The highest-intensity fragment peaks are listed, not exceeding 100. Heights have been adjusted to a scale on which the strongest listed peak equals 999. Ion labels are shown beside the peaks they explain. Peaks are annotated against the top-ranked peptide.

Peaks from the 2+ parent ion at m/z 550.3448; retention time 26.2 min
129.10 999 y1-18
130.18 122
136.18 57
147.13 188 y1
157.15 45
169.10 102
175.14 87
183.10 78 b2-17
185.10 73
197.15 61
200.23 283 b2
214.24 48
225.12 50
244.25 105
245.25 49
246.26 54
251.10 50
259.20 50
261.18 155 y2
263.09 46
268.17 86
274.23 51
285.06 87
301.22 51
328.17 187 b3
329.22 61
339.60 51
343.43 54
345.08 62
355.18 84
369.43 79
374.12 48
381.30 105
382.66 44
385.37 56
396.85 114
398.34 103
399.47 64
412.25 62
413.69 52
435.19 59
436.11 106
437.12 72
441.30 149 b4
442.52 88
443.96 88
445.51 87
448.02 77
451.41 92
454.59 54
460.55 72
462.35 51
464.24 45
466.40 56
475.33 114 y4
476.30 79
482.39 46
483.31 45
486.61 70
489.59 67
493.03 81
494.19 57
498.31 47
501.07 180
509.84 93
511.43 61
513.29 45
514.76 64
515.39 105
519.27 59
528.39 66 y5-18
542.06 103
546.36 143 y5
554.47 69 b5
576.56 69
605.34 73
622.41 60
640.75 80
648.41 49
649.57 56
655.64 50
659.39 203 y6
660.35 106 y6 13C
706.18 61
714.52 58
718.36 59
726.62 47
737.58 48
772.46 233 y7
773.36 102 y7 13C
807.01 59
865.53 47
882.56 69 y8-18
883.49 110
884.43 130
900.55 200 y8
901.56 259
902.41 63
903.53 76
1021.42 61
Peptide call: AKQLLATINK - 99%
Modifications: none | Theoretical neutral mass: 1098.6761 Da | Mass error: -1.0 ppm | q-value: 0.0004 | Measured neutral mass: 1098.675 Da | Order not shown by the fragments: A1-K2, T7-I8

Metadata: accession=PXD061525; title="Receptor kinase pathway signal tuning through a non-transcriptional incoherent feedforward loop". Sample species: Arabidopsis thaliana. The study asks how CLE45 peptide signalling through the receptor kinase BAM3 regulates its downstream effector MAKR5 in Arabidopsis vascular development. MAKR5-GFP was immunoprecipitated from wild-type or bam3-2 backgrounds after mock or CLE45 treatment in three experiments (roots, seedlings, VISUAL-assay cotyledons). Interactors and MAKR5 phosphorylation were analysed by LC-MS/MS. Anti-GFP immunoprecipitation of MAKR5-GFP, SDS-PAGE, in-gel trypsin digestion (5 lane slices for shotgun, or MAKR5 band for phospho analysis); nano-LC C18 on an Orbitrap Fusion, DDA top speed, HCD, ion-trap MS2. Digestion was done with trypsin. Mass spectrometer used: Orbitrap Fusion. Fragment tolerance: 0.5 m/z.